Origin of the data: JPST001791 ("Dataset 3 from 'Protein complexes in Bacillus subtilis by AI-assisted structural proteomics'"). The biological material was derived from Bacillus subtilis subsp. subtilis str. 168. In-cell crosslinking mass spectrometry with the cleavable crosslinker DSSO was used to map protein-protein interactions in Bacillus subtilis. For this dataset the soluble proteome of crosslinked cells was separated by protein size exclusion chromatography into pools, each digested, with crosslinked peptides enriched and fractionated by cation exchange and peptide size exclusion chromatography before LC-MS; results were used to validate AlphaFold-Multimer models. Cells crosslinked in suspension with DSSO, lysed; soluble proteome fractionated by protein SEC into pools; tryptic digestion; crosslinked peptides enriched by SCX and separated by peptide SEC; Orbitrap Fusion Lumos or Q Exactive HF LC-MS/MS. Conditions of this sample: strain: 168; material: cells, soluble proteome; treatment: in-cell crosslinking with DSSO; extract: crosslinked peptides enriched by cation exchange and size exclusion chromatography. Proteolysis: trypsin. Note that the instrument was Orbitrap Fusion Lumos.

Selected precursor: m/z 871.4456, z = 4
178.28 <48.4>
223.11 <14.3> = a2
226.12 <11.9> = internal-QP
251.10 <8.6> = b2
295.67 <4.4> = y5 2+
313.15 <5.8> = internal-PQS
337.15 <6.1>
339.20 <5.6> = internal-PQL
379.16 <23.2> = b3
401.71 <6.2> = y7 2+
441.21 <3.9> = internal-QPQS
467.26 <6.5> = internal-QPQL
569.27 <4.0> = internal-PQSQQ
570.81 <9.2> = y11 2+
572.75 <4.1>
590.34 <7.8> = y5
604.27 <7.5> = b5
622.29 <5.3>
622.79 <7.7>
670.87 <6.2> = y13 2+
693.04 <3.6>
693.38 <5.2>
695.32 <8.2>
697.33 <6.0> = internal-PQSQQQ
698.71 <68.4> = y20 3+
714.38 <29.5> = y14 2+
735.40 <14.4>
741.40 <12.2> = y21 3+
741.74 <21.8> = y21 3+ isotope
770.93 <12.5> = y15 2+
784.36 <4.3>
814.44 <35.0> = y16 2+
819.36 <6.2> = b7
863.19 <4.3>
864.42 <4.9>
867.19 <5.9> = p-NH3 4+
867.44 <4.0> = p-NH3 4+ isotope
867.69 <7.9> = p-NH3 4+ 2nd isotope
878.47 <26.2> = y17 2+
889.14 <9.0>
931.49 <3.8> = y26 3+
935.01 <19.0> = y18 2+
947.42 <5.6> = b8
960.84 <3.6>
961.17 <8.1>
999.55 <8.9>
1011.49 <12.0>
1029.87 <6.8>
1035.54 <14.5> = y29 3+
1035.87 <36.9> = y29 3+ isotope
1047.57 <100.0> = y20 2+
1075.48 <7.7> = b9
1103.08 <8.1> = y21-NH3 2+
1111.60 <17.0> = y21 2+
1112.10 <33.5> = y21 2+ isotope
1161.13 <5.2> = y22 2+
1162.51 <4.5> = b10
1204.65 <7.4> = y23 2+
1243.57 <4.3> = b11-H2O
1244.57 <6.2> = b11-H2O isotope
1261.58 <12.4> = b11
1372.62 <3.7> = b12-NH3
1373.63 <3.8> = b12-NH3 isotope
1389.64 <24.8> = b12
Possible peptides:
- SYQPQSQQQSVQPQLQSISSLPAGIPDGTTRR (almost certain, 99%)
Modifications: none; Chemical formula: C147H240N46O52; Precursor error: -0.5 ppm; Cleavages seen: 19 of 31; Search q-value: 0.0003; Protein: Repressor Rok (rok, O34857); Protein's organism: Bacillus subtilis